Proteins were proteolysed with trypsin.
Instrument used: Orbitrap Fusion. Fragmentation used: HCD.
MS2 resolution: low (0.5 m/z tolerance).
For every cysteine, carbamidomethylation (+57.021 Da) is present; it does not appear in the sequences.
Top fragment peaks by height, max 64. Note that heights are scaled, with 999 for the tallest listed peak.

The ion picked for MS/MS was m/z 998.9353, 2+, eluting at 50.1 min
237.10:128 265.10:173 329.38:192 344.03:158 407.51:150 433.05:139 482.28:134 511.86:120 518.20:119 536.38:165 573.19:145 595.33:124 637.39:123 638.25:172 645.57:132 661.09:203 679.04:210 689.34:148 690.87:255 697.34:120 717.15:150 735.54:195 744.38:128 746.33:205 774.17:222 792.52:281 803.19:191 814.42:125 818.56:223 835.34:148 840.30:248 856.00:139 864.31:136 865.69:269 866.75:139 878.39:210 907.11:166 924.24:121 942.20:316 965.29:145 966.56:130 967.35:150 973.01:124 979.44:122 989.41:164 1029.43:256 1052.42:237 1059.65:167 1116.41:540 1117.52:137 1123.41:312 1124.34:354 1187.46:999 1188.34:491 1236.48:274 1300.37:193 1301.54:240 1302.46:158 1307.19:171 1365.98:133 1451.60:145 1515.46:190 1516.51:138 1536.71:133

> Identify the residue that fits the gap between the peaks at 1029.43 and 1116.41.
The separation is 86.98, consistent with serine (S) at residue mass 87.03.

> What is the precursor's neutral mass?
That works out to 1995.856 Da: (m/z − 1.00728) × 2.

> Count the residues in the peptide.
19 amino acid residues.

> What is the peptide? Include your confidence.
- TYGCGSAIASSSM[Oxidation]ATEM[Oxidation]IK 99%

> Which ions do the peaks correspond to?
  536.38 y4
  637.39 y5
  942.20 y8
  1029.43 y9
  1116.41 y10
  1187.46 y11
  1300.37 y12
  1515.46 y15
  265.10 b2
  482.28 b4
  697.34 b7
  518.20 y4-H2O
  924.24 y8-H2O
  679.04 b7-H2O
  1124.34 b12-H2O
  237.10 a2
  1117.52 y10 isotope
  1188.34 y11 isotope
  1516.51 y15 isotope

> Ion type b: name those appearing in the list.
b2, b4 and b7.

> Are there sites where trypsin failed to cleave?
No missed sites.

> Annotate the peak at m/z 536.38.
m/z 536.38: y4, the last 4 residues (EMIK), charge 1+.